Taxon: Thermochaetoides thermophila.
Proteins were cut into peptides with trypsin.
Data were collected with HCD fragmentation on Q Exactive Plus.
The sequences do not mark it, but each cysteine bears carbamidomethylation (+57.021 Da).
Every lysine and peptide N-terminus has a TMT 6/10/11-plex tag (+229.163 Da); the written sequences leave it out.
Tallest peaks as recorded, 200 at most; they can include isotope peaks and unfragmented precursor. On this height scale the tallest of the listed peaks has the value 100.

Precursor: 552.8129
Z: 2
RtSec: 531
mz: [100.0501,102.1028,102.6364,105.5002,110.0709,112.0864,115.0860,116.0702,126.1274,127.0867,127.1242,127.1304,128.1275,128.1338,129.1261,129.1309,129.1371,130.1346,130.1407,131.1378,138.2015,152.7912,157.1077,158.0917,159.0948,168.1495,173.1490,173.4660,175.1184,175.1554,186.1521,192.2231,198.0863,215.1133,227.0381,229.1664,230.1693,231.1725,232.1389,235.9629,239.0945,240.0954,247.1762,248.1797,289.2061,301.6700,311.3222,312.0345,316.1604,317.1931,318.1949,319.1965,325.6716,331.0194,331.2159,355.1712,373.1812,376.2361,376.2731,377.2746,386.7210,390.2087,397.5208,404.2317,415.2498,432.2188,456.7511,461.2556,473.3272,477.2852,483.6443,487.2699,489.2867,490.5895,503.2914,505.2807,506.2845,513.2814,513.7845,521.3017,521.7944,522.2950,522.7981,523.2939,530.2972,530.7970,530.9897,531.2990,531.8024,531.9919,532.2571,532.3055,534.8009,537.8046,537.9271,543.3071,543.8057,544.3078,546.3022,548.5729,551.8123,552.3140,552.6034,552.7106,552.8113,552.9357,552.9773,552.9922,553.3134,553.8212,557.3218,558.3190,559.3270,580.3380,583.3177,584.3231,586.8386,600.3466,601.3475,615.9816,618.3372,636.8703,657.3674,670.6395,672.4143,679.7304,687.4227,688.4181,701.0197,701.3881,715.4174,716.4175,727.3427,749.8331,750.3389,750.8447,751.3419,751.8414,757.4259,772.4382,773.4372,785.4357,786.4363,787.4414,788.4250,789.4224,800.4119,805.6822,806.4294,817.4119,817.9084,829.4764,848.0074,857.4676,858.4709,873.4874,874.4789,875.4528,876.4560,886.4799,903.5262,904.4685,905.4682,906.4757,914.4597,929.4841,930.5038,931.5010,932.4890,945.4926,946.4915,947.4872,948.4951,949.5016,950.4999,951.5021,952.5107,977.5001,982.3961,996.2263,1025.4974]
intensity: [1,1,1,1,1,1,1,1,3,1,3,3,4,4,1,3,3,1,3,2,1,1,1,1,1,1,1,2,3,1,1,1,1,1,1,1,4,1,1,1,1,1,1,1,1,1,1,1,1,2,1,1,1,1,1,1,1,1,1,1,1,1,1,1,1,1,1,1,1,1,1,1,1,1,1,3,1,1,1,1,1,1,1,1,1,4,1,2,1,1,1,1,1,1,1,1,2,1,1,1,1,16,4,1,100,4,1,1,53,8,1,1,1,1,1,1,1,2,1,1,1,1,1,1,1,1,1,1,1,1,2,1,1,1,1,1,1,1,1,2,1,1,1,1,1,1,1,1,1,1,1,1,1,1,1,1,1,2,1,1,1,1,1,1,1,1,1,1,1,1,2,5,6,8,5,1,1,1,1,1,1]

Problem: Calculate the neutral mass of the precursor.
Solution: Using (m/z − 1.00728) × 2, the mass is 1103.611 Da.

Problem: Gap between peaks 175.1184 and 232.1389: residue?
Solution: Difference 57.0205, in line with glycine (G) (residue mass 57.0215).

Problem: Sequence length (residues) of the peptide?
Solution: Its length is 9 residues.

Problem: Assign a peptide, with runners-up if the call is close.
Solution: SSTPIGTGR (99%)

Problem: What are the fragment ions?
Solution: imm. R-17 = 112.0864; reporter = 126.1274; reporter = 127.1242; reporter = 127.1304; reporter = 128.1275; reporter = 128.1338; reporter = 129.1261; reporter = 129.1309; reporter = 129.1371; reporter = 130.1346; reporter = 130.1407; reporter = 131.1378; y_1-18 = 157.1077; y_1-17 = 158.0917; y_1-17 iso1 = 159.0948; y_1 = 175.1184; y_2-17 = 215.1133; cleaved tag = 230.1693; cleaved tag iso1 = 231.1725; y_2 = 232.1389; a_1 = 289.2061; y_3-17 = 316.1604; y_4-17 = 373.1812; a_2 = 376.2361; y_4 = 390.2087; b_2 = 404.2317; a_3 = 477.2852; b_3-18 = 487.2699; y_5 = 503.2914; b_3 = 505.2807; b_3 iso1 = 506.2845; precursor-18^2+ = 543.8057; precursor-18^2+ iso1 = 544.3078; precursor^2+ = 552.8113; y_6-17 = 583.3177; y_6-17 iso1 = 584.3231; y_6 = 600.3466; y_6 iso1 = 601.3475; a_5 = 687.4227; y_7 = 701.3881; b_5 = 715.4174; b_5 iso1 = 716.4175; b_6 = 772.4382; b_6 iso1 = 773.4372; y_8 = 788.4250; y_8 iso1 = 789.4224; b_7 = 873.4874; b_8 = 930.5038; b_8 iso1 = 931.5010

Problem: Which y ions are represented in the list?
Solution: y1, y2, y4, y5, y6, y7 and y8.

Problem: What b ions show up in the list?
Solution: b2, b3, b5, b6, b7 and b8.

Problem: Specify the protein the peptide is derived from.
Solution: Peroxisomal ATPase PEX6 (CTHT_0057860, G0SCN5, Chaetomium thermophilum), residues 263 to 271.